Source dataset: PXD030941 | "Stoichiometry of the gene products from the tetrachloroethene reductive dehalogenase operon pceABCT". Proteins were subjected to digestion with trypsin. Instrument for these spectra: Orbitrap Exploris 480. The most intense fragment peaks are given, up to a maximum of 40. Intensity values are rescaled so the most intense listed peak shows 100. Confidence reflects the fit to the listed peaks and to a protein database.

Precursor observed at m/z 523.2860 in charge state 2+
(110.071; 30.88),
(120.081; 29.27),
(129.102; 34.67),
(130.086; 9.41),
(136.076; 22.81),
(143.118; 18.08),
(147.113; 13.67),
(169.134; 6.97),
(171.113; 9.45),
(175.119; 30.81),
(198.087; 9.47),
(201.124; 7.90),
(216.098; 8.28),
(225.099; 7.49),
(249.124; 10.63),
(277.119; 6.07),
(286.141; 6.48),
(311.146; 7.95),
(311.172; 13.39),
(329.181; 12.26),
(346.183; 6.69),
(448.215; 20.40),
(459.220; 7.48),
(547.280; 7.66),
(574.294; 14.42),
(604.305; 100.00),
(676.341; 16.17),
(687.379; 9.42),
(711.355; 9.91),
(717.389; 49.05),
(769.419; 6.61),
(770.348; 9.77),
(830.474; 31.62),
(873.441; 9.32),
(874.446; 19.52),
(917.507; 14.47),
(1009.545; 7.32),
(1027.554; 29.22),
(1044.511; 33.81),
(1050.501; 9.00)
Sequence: QSLIGVSADR - 0.99
Molecular formula: C43H76N14O16
Calculated monoisotopic mass: 1044.5564 Da
Matched intensity: 47%
Bond coverage: 7 of 9
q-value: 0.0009
Neutral mass: 1044.557 Da
Stretches of unproven order: S7-D9
Annotated peaks: IG-CO internal at 143.118 | IG internal at 171.113 | y1 at 175.119 | b2-H2O at 198.087 | SL internal at 201.124 | b2 at 216.098 | b3-H2O at 311.172 | b3 at 329.181 | y4 at 448.215 | y5 at 547.280 | y6 at 604.305 | y7 at 717.389 | y8 at 830.474 | y9 at 917.507